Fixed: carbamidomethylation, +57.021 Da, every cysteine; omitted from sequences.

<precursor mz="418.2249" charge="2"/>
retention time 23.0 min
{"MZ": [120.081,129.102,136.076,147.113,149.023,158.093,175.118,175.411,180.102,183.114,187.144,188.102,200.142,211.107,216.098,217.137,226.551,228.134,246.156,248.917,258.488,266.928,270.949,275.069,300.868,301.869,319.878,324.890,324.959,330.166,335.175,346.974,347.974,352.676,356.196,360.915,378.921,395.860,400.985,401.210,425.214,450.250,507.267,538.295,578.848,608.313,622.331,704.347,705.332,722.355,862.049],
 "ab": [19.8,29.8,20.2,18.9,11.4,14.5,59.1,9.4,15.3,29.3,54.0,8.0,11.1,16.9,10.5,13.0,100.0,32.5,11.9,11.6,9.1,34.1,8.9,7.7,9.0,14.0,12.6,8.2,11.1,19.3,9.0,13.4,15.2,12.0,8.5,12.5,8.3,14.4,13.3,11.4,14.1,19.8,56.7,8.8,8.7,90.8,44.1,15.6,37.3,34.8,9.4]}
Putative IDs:
1. LNTGGFAR (confidence 99%)
Mods: none | Mass error: +0.5 ppm | Matched intensity: 43% | Bonds covered: 6 of 7 | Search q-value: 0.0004 | Precursor neutral mass: 834.435 Da | Order not shown by the fragments: G5-F6
Marked peaks: imm F at 120.081; y1-17 at 158.093; y1 at 175.118; NT-28 internal at 188.102; a2 at 200.142; b2-17 at 211.107; NT internal at 216.098; b2 at 228.134; y2 at 246.156; y7-18^2 at 352.676; b5-18 at 425.214; y4 at 450.250; y5 at 507.267; y6 at 608.313; y7-18 at 704.347; y7-17 at 705.332; y7 at 722.355

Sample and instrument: Sample from Fomitopsis pinicola. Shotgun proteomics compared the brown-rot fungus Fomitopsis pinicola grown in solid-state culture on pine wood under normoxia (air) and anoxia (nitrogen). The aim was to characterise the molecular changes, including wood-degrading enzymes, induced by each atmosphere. The sample was digested using trypsin. The instrument was Orbitrap Exploris 480.